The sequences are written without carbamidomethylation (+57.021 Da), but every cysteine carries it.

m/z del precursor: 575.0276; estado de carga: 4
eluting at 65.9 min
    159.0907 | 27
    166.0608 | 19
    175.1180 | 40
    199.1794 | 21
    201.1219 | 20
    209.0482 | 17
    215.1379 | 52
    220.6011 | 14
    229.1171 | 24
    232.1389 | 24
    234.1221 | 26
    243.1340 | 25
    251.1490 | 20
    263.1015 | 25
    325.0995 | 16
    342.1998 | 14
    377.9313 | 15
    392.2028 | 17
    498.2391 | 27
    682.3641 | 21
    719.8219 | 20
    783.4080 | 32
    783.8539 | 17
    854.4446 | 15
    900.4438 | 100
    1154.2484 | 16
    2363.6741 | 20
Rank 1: LEFDLLAGHGECTATALHEGR (fairly high, 90%)
Modifications: only the fixed ones
Elemental formula: C98H153N29O33S
Monoisotopic mass: 2296.0906 Da
Precursor error: -4.1 ppm
Matched intensity: 58%
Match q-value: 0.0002
Protein match: TldD/PmbA family protein (NITMOv2_4831, A0A0K2GK14)
Organism: Nitrospira moscoviensis
Measured neutral mass: 2296.081 Da
Stretches of unproven order: L1-E2, F3-L6, A7-G8, H9-T13, A16-L17, H18-E19
Assigned peaks: y1 at 175.1180 | y2 at 232.1389 | y4 at 498.2391 | y6 at 682.3641 | y7 at 783.4080 | y7++ at 392.2028 | y8 at 854.4446 | y13++ at 719.8219 | y15++ at 783.8539 | b2 at 243.1340 | a2 at 215.1379 | internal DL-CO at 201.1219 | internal DL at 229.1171 | internal LH at 251.1490 | internal FD at 263.1015 | internal DLL at 342.1998

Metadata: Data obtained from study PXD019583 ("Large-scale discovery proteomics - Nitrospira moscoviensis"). The specimen is from Nitrospira moscoviensis. Sample details: run type: fraction series; strain: M-1; genome: NZ_CP011801.1; material: cells; medium: NOB mineral salts medium with nitrite; setting: membrane bioreactor, steady state; extract: soluble protein fraction, high pH reversed-phase fractionated; fraction: high pH fraction 5. Cleaved with trypsin. Tandem mass spectra were obtained on Q Exactive.